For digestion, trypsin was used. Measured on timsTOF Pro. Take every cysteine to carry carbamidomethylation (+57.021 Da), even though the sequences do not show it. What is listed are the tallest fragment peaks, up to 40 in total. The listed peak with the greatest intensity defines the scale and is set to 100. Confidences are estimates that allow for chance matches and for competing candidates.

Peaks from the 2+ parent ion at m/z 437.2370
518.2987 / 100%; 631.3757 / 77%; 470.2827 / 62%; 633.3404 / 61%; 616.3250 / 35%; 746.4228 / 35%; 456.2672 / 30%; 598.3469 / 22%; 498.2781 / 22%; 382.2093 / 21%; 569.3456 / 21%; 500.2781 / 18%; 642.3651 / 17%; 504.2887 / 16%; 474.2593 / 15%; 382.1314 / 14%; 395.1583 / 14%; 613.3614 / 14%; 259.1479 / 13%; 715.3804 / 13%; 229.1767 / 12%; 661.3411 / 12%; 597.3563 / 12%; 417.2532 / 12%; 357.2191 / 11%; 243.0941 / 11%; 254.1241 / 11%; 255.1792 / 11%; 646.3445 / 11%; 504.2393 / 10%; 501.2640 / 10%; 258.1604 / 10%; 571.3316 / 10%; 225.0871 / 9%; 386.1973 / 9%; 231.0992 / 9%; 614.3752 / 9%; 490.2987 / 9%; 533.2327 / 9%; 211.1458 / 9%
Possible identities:
* (+42.01)-AEITEIR [30%]
* (+42.01)-AELTELR [30%]
* (+42.01)-AEITELR [30%]
The sequence fits with Ile and with Leu.
Observed mass: 872.459 Da
Peak labels (best match):
518.2987 / 100% = y4; 631.3757 / 77% = y5; 470.2827 / 62% = unassigned; 633.3404 / 61% = unassigned; 616.3250 / 35% = unassigned; 746.4228 / 35% = unassigned; 456.2672 / 30% = unassigned; 598.3469 / 22% = unassigned; 498.2781 / 22% = unassigned; 382.2093 / 21% = unassigned; 569.3456 / 21% = unassigned; 500.2781 / 18% = y4-H2O; 642.3651 / 17% = unassigned; 504.2887 / 16% = unassigned; 474.2593 / 15% = unassigned; 382.1314 / 14% = unassigned; 395.1583 / 14% = unassigned; 613.3614 / 14% = y5-H2O; 259.1479 / 13% = unassigned; 715.3804 / 13% = unassigned; 229.1767 / 12% = unassigned; 661.3411 / 12% = unassigned; 597.3563 / 12% = unassigned; 417.2532 / 12% = y3; 357.2191 / 11% = unassigned; 243.0941 / 11% = b2; 254.1241 / 11% = unassigned; 255.1792 / 11% = unassigned; 646.3445 / 11% = unassigned; 504.2393 / 10% = unassigned; 501.2640 / 10% = y4-NH3; 258.1604 / 10% = unassigned; 571.3316 / 10% = unassigned; 225.0871 / 9% = b2-H2O; 386.1973 / 9% = unassigned; 231.0992 / 9% = unassigned; 614.3752 / 9% = unassigned; 490.2987 / 9% = unassigned; 533.2327 / 9% = unassigned; 211.1458 / 9% = unassigned